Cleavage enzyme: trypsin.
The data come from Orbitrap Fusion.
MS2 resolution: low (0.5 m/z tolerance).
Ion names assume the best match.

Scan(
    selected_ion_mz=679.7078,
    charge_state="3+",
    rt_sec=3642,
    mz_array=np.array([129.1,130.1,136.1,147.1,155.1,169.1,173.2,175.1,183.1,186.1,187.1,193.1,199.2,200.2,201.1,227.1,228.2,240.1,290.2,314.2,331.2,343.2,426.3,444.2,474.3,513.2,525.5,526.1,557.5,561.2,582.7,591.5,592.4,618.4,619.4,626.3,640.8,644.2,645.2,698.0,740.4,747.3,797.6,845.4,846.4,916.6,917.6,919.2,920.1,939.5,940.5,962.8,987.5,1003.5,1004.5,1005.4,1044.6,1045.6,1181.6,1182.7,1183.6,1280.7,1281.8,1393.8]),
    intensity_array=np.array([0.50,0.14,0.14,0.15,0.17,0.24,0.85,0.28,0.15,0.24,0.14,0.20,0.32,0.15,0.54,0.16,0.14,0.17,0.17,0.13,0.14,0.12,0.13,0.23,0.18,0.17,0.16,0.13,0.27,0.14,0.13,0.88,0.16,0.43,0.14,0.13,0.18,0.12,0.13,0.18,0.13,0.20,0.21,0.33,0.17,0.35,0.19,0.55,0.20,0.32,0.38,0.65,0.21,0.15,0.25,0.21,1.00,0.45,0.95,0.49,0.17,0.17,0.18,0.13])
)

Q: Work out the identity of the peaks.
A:
175.1 → y1 +R
474.3 → y4 +SVL
618.4 → y6 +GS
845.4 → y9 +GGI
916.6 → y10 +A
987.5 → y11 +A
1044.6 → y12 +G
1181.6 → y13 +H
591.5 → y13(2+)
1280.7 → y14 +V
640.8 → y14(2+)
1393.8 → y15 +L
747.3 → y16(2+) +V
797.6 → y17(2+) +T
919.2 → y20(2+) +GGE
962.8 → y21(2+) +S
201.1 → b2 +LS
444.2 → b5 +GGE
644.2 → b7 +TV
183.1 → b2-18
240.1 → b3-18
626.3 → b7-18
173.2 → a2
526.1 → b11(2+) or y17-18(3+)
561.2 → y5 or b12(2+)
619.4 → y6 M+1
846.4 → y9 M+1
917.6 → y10 M+1
1045.6 → y12 M+1
1182.7 → y13 M+1

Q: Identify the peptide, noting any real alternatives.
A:
  LSGGETVLVHGAAGGIGSSVLR - 0.99